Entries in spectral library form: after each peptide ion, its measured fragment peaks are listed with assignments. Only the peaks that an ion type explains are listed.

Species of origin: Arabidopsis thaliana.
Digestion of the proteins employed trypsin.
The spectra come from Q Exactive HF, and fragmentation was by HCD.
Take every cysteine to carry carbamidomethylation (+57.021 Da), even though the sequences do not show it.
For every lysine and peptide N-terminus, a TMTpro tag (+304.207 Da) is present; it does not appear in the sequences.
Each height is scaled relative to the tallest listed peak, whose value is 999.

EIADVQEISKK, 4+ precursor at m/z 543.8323
[101.0715,131](imm(Q)) [102.0555,194](imm(E)) [305.2144,263](cleaved tag) [406.2626,67](a1) [434.2575,363](b1) [442.3144,73](y2++) [451.3202,820](y1) [485.8311,297](y3++)
[519.3473,73](a2) [547.3416,367](b2) [590.3843,45](a3) [606.8945,145](y5++) [618.3785,166](b3) [662.4147,70](y6-NH3++) [670.9218,51](y6++) [733.4055,999](b4)
[832.4719,147](b5)
Estimated confidence: 99%

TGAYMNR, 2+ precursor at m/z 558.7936
[104.0534,253](imm(M)) [112.0873,215](imm(R-NH3)) [136.0758,507](imm(Y)) [158.0925,288](y1-NH3) [175.1191,928](y1) [272.1354,350](y2-NH3) [305.2143,999](cleaved tag) [406.2615,142](b1)
[506.3272,137](a3) [534.3206,508](b3) [669.3917,129](a4) [697.3837,485](b4) [711.3246,154](y6)
Estimated confidence: 95%

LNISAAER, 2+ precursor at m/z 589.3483
[102.0555,94](imm(E)) [112.0874,147](imm(R-NH3)) [158.0926,169](y1-NH3) [175.1192,999](y1) [287.1348,67](y2-NH3) [305.2144,480](cleaved tag) [358.1714,70](y3-NH3) [390.3036,164](a1)
[418.2984,338](b1) [446.2365,79](y4) [532.3425,304](b2) [533.2644,95](y5) [645.4275,102](b3) [646.3480,62](y6) [714.4492,80](b4-H2O) [732.4584,113](b4)
[743.3691,76](y7-NH3) [760.3944,102](y7) [803.4952,77](b5) [874.5387,54](b6)
Estimated confidence: 99%

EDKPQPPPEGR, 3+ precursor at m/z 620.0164
[175.1192,361](y1) [232.1408,788](y2) [305.2143,276](cleaved tag) [406.2621,154](a1) [421.2076,103](internal PPPE) [434.2568,187](b1) [458.2361,130](y4) [491.2975,428](b3++)
[538.2636,115](y5-NH3) [549.2849,545](b2) [555.2884,284](y5) [603.8530,580](b5++) [635.3141,230](y6-NH3) [652.3406,999](y6) [655.3809,451](y9++) [712.8926,80](y10++)
[877.4521,527](y8)
Estimated confidence: 99%